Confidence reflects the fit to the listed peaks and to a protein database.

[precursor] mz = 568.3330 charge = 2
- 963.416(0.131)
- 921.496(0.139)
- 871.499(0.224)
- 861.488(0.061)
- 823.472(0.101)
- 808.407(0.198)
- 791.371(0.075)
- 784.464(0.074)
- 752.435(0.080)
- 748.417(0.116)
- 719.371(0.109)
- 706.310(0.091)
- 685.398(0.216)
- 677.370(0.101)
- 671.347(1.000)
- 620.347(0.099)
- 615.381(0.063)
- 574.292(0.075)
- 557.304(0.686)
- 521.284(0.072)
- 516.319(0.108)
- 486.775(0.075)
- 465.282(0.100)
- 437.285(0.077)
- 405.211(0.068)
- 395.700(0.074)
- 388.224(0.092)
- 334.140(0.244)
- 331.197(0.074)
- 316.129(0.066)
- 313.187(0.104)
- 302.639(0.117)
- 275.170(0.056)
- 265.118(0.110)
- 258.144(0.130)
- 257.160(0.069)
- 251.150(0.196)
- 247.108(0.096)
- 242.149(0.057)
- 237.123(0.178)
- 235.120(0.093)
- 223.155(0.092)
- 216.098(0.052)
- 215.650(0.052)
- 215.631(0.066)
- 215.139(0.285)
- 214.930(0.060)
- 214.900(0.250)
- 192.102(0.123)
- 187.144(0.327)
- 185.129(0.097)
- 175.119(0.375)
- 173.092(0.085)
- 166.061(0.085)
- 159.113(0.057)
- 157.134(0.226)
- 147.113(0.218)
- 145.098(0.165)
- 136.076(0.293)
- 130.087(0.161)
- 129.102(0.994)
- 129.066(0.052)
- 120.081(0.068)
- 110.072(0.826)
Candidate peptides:
  ALQAHVGAIQK (0.99)
Calculated monoisotopic mass: 1134.6509 Da | Error: +0.4 ppm | Explained intensity: 35% | Backbone bonds with an ion: 9 of 10 | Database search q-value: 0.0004 | Protein match: Glucose-6-phosphate isomerase (LOC100821500, I1HMC6) | Organism: Brachypodium distachyon | Precursor neutral mass: 1134.651 Da | Stretches of unproven order: A1-L2
Peak assignments: y(1) at 147.113; y(2) at 275.170; y(5) at 516.319; y(6) at 615.381; y(7) at 752.435; y(8) at 823.472; b(2) at 185.129; b(3) at 313.187; b(5) at 521.284; b(6) at 620.347; b(7) at 677.370; b(8) at 748.417; b(9) at 861.488; y(1)-18 at 129.102; y(1)-17 at 130.087; y(2)-18 at 257.160; y(2)-17 at 258.144; b(10)-17^2+ at 486.775; a(2) at 157.134; int(GAI) at 242.149; Imm-H at 110.072

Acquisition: The specimen is from Brachypodium distachyon. Sample conditions: material: leaf; health: healthy; extract: co-immunoprecipitation eluate, in-gel trypsin digest. enzyme=trypsin. Fragmentation by HCD; spectra measured on Q Exactive HF.